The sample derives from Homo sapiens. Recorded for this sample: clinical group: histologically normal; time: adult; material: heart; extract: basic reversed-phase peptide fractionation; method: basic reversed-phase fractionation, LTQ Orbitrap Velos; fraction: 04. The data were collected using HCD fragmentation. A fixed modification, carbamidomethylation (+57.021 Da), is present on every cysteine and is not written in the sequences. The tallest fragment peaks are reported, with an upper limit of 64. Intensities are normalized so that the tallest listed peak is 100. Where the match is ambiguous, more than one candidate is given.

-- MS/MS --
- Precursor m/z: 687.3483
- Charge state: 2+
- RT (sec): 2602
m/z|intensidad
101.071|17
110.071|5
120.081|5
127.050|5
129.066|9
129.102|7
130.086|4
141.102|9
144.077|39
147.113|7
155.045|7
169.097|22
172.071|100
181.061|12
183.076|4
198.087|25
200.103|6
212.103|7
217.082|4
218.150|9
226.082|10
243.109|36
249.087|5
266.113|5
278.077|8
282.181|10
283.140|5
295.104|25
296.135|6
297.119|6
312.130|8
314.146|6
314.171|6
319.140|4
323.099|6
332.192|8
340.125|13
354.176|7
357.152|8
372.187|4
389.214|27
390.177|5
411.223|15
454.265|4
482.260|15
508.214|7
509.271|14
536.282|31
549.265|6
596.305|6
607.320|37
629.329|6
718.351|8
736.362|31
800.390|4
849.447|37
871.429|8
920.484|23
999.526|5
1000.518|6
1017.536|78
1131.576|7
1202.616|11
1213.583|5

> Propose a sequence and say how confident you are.
[+43.0058]-QANPALEAFGNAK
Certainty: 0.99
Also possible: none

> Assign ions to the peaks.
* 101.071 = imm. Q
* 120.081 = imm. F
* 129.102 = y1-H2O
* 130.086 = y1-NH3
* 141.102 = internal PA-CO
* 144.077 = a1
* 147.113 = y1
* 169.097 = internal PA
* 172.071 = b1
* 212.103 = internal NP
* 218.150 = y2
* 226.082 = b2-NH3
* 243.109 = b2
* 282.181 = internal PAL
* 283.140 = internal ANP
* 314.171 = internal ALE
* 319.140 = internal FGN
* 332.192 = y3
* 340.125 = b3-NH3
* 354.176 = internal ANPA
* 357.152 = b3
* 372.187 = y4-NH3
* 389.214 = y4
* 390.177 = internal AFGN
* 411.223 = internal PALE
* 482.260 = internal PALEA
* 508.214 = b5-NH3
* 509.271 = y10^2
* 536.282 = y5
* 607.320 = y6
* 629.329 = internal PALEAF
* 718.351 = y7-H2O
* 736.362 = y7
* 849.447 = y8
* 920.484 = y9
* 999.526 = y10-H2O
* 1000.518 = y10-NH3
* 1017.536 = y10
* 1131.576 = y11
* 1202.616 = y12